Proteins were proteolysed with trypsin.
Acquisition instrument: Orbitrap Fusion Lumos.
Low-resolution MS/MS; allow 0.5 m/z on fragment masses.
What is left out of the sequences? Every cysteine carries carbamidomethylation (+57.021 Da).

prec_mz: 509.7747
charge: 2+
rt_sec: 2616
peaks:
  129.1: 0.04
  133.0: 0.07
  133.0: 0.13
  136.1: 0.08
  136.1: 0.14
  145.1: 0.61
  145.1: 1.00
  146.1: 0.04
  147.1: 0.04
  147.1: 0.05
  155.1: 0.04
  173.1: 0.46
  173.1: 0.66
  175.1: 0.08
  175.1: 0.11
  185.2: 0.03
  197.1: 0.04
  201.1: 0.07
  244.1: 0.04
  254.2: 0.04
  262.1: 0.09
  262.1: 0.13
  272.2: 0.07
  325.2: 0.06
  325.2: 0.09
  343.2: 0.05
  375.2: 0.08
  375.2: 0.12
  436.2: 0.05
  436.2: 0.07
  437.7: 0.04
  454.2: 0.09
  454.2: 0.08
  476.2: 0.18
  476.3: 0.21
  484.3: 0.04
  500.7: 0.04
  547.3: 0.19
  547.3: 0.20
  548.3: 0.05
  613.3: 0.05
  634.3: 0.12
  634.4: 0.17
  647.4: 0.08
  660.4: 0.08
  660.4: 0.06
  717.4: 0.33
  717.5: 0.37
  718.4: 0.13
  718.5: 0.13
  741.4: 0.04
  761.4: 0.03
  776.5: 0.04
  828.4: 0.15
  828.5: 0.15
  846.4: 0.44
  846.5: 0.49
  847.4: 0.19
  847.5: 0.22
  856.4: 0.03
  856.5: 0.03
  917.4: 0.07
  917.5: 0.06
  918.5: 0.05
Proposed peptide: TAEGLATLDK 99%
Modified residues: none | Formula: C43H75N11O17 | Share of listed intensity explained: 45% | Bonds covered: 9 of 9 | Precursor neutral mass: 1017.535 Da | Order not shown by the fragments: none
What each peak is:
y1-H2O 129.1
a2 145.1
y1 147.1
b2-H2O 155.1
b2 173.1
y2-H2O 244.1
y2 262.1
y3 375.2
b5-H2O 454.2
y4 476.3
precursor-H2O²⁺ 500.7
y5 547.3
y5+i 548.3
y6 660.4
y7 717.5
y7+i 718.4
y8-H2O 828.4
y8 846.5
y8+i 847.4
y9 917.4